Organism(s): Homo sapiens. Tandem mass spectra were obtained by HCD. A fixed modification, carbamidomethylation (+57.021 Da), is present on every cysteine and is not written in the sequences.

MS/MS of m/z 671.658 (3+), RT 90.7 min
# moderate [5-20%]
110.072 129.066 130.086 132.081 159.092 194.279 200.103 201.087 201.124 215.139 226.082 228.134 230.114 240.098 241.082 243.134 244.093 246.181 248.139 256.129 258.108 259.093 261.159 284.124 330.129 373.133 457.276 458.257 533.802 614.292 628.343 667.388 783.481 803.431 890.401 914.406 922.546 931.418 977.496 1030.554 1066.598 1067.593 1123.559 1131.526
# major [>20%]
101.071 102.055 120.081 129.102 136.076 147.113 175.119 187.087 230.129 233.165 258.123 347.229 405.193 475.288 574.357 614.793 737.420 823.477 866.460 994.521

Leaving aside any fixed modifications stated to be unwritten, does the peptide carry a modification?
No, there is none to report.

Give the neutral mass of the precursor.
The calculation (m/z − 1.00728) × 3 returns 2011.952 Da.

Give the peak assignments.
147.113 = y1 +K | 246.181 = y2 +V | 347.229 = y3 +T | 475.288 = y4 +Q | 574.357 = y5 +V | 737.420 = y6 +Y | 866.460 = y7 +E | 994.521 = y8 +Q | 1123.559 = y9 +E | 258.123 = b2 +AW | 405.193 = b3 +F | 890.401 = b7 | 129.102 = y1-H2O | 130.086 = y1-NH3 | 457.276 = y4-H2O | 458.257 = y4-NH3 | 977.496 = y8-NH3 | 230.129 = a2 | 201.124 = int(TV) | 215.139 = int(IE-CO) | 226.082 = int(EN-H2O) | 228.134 = int(VQ) | 230.114 = int(QT) | 233.165 = int(FI-CO) | 240.098 = int(EQ-H2O) | 241.082 = int(EE-H2O) | 243.134 = int(IE) | 244.093 = int(EN) | 258.108 = int(EQ) | 259.093 = int(EE) | 261.159 = int(FI) | 373.133 = int(ENE) | 101.071 = immonium Q | 102.055 = immonium E | 120.081 = immonium F | 136.076 = immonium Y | 159.092 = immonium W

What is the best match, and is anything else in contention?
1. AWFIENEEQEYVQTVK (confident)

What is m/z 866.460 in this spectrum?
That peak, m/z 866.460, is y7: the last 7 residues (EYVQTVK), charge 1+.

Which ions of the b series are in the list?
b2, b3 and b7.

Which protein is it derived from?
Annexin A1 (ANXA1, P04083), residues 11 to 26.